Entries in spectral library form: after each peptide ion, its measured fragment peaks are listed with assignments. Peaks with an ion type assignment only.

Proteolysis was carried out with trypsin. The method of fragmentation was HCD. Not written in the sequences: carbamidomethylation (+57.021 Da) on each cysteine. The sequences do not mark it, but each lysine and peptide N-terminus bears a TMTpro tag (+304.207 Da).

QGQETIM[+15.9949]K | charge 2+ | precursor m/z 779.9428
mass=305.215;height=729 tag ion
mass=405.278;height=292 a1
mass=433.274;height=1000 b1
mass=451.320;height=831 y1
mass=490.295;height=219 b2
mass=534.358;height=808 y2-CH4SO
mass=590.358;height=203 a3
mass=598.355;height=272 y2
mass=618.354;height=305 b3
mass=647.442;height=229 y3-CH4SO
mass=719.402;height=140 a4
mass=747.396;height=582 b4
mass=747.943;height=677 precursor-CH4SO 2+
mass=830.435;height=135 b5-H2O
mass=848.443;height=557 b5
mass=933.534;height=388 a6
mass=943.518;height=117 b6-H2O
mass=961.528;height=397 b6
mass=1044.568;height=147 b7-CH4SO
mass=1062.610;height=281 y7-CH4SO
How sure: 0.99

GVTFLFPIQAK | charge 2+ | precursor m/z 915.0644
mass=120.081;height=50 imm(F)
mass=183.149;height=40 PI-CO internal
mass=211.144;height=36 PI internal
mass=249.124;height=24 TF internal
mass=305.214;height=137 tag ion
mass=339.203;height=88 PIQ internal
mass=362.209;height=25 TFL internal
mass=362.236;height=252 b1
mass=410.240;height=42 PIQA internal
mass=433.310;height=160 a2
mass=451.320;height=413 y1
mass=461.304;height=340 b2
mass=486.272;height=18 FPIQ internal
mass=522.357;height=383 y2
mass=534.358;height=31 a3
mass=544.342;height=50 b3-H2O
mass=562.352;height=358 b3
mass=632.405;height=43 y3-H2O
mass=633.389;height=114 y3-NH3
mass=650.416;height=326 y3
mass=681.426;height=169 a4
mass=691.410;height=112 b4-H2O
mass=709.420;height=641 b4
mass=763.500;height=63 y4
mass=794.510;height=150 a5
mass=804.494;height=18 b5-H2O
mass=822.504;height=903 b5
mass=843.527;height=54 y5-NH3
mass=860.552;height=1000 y5
mass=941.578;height=173 a6
mass=969.573;height=666 b6
mass=1007.621;height=295 y6
mass=1066.625;height=25 b7
mass=1120.706;height=74 y7
mass=1179.710;height=69 b8
mass=1267.775;height=43 y8
mass=1307.770;height=42 b9
mass=1368.821;height=45 y9
mass=1378.806;height=29 b10
How sure: 0.99

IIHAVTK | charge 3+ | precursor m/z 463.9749
mass=110.072;height=1000 imm(H)
mass=143.118;height=39 AV-CO internal
mass=171.113;height=12 AV internal
mass=181.109;height=17 HA-CO internal
mass=183.113;height=10 VT-H2O internal
mass=201.124;height=10 VT internal
mass=209.104;height=35 HA internal
mass=251.151;height=15 IH internal
mass=305.215;height=91 tag ion
mass=322.188;height=11 IHA internal
mass=334.725;height=306 b3 2+
mass=370.243;height=59 b4 2+
mass=390.304;height=68 a1
mass=418.299;height=339 b1
mass=430.270;height=14 y5 2+
mass=451.320;height=144 y1
mass=503.388;height=38 a2
mass=531.383;height=655 b2
mass=552.368;height=234 y2
mass=640.448;height=15 a3
mass=651.437;height=99 y3
mass=668.443;height=37 b3
mass=722.474;height=74 y4
mass=739.480;height=18 b4
How sure: 0.99

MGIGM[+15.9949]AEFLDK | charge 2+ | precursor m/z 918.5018
mass=120.081;height=181 imm(F)
mass=305.215;height=340 tag ion
mass=436.256;height=136 b1
mass=451.321;height=1000 y1
mass=493.277;height=105 b2
mass=566.349;height=129 y2
mass=606.361;height=102 b3
mass=679.430;height=130 y3
mass=746.419;height=73 b5-CH4SO
mass=817.459;height=91 b6-CH4SO
mass=826.500;height=145 y4
mass=886.500;height=648 precursor-CH4SO 2+
mass=909.495;height=132 precursor-H2O 2+
mass=946.499;height=117 b7-CH4SO
mass=1026.581;height=89 y6
mass=1206.645;height=76 b9-CH4SO
mass=1321.681;height=144 b10-CH4SO
How sure: 0.99

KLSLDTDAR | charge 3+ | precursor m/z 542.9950
mass=112.087;height=21 imm(R-NH3)
mass=158.093;height=61 y1-NH3
mass=175.119;height=155 y1
mass=229.130;height=65 y2-NH3
mass=246.156;height=1000 y2
mass=305.215;height=31 tag ion
mass=361.183;height=12 y3
mass=369.262;height=29 b1 2+
mass=425.804;height=21 b2 2+
mass=462.231;height=182 y4
mass=469.321;height=37 b3 2+
mass=525.863;height=18 b4 2+
mass=560.231;height=12 y5-NH3
mass=577.258;height=19 y5
mass=583.375;height=64 b5 2+
mass=690.343;height=13 y6
mass=691.413;height=110 b7 2+
mass=777.374;height=36 y7
mass=890.458;height=38 y8
How sure: 0.99